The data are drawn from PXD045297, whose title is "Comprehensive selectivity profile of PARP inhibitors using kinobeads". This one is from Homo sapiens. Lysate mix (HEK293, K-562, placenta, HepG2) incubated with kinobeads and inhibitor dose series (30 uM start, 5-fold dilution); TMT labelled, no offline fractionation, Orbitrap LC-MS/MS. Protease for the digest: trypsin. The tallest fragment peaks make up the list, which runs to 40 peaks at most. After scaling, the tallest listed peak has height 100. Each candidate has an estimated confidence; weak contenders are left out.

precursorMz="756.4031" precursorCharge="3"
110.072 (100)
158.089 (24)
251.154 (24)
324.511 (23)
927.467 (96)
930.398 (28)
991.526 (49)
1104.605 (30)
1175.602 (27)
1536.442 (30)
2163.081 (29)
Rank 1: [+229.1629]-LADGPDEVHLSAIATMELR
ID confidence: tentative, 60%
Peak identities: 991.526: y9, 1104.605: y10, 927.467: b7, 158.089: y1-17, 110.072: imm H